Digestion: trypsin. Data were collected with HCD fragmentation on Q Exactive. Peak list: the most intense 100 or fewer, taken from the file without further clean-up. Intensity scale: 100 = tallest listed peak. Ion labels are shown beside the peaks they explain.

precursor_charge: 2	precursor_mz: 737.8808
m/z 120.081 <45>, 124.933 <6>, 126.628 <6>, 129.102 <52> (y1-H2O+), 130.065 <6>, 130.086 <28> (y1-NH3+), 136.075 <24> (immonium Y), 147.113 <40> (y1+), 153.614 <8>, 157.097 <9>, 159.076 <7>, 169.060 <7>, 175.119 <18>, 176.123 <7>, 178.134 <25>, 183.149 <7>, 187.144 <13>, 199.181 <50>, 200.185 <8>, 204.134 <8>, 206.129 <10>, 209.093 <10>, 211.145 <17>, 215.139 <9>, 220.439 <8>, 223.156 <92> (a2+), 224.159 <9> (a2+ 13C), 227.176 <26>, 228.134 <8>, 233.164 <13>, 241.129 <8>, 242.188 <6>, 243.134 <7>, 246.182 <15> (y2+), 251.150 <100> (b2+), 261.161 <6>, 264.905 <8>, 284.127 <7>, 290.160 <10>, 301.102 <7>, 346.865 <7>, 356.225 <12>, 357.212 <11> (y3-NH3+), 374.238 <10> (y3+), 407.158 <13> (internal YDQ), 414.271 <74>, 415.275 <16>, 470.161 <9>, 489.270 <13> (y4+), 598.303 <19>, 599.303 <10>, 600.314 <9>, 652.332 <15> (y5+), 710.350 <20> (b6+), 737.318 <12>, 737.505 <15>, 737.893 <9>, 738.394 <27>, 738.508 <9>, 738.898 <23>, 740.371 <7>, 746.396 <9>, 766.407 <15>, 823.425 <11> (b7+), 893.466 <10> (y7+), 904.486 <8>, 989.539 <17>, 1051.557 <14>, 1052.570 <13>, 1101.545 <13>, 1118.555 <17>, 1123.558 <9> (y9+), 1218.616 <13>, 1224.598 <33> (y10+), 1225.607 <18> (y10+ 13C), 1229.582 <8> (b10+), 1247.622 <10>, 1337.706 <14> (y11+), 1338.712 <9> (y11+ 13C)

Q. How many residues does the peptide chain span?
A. It contains 12 residues.

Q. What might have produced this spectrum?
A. HLTTEQIYDQVK - 0.99

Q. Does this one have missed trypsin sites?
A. Zero missed sites.

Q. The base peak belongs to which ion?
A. What appears at m/z 251.150 is b2+, namely the first 2 residues (HL), charge 1+.

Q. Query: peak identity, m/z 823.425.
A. m/z 823.425: b7+, the first 7 residues (HLTTEQI), charge 1+.